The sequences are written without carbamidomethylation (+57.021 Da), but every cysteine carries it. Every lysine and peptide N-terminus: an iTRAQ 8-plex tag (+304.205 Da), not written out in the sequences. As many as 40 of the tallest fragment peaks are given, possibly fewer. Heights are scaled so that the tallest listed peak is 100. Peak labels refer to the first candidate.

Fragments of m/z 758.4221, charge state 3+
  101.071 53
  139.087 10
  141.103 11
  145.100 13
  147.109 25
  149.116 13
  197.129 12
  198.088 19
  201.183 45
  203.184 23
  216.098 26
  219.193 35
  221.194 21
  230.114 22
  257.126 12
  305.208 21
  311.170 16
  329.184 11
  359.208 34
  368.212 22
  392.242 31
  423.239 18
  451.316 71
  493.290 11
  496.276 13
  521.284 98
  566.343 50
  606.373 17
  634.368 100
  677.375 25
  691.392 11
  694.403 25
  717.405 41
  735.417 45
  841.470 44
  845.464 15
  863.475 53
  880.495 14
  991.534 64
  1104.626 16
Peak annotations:
- b3, 634.368
- b2, 521.284
- y1, 451.316
- b6, 991.534
- imm. Q, 101.071
- b5, 863.475
- y2, 566.343
- b4, 735.417
- y4, 841.470
- b4-H2O, 717.405
- b1, 392.242
- internal-NT, 216.098
- y3-NH3, 677.375
- y3, 694.403
- internal-TQ, 230.114
- internal-NT-H2O, 198.088
- a3, 606.373
- b7, 1104.626
- b5-H2O, 845.464
- a2, 493.290
Best match: SELTQQLNTLFQDK
ID confidence: very high, 99%
Modified residues: only the fixed ones
Calculated mass: 2272.2524 Da
Mass error: -3.5 ppm
Cleavages seen: 11 of 13

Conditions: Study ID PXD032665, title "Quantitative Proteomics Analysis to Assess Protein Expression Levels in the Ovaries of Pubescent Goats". The sample under study is from Capra hircus. Experimental condition: strain: Anhui white goat; material: ovary; itraq mix: prepubertal and pubertal ovaries. Digestion: trypsin. Mass spectrometer: Q Exactive HF.